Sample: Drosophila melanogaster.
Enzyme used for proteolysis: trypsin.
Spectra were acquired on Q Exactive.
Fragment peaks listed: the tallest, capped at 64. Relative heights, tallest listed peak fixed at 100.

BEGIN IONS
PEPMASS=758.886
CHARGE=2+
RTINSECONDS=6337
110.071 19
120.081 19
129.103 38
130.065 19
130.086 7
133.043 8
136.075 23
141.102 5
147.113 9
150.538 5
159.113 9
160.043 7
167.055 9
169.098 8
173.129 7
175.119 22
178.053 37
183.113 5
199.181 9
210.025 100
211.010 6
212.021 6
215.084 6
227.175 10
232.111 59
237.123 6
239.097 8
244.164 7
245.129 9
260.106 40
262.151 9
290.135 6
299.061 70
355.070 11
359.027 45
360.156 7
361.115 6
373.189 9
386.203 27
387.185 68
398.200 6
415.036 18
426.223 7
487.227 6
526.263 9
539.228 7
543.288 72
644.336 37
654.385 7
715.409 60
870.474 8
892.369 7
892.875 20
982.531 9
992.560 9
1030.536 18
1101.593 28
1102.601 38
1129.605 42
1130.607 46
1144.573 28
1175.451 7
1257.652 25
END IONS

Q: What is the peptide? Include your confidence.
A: C(cam)VLNC(cam)LLTPNQGK
ID confidence: 0.99
Other possibilities: none

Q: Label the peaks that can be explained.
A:
129.103: y_1-H2O
130.086: y_1-NH3
133.043: a_1
147.113: y_1
232.111: a_2
260.106: b_2
373.189: b_3
487.227: b_4
526.263: y_5-NH3
543.288: y_5
644.336: y_6
1030.536: y_9
1144.573: y_10
1257.652: y_11

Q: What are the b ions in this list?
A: b2, b3 and b4.

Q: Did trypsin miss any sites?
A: Missed cleavages: none.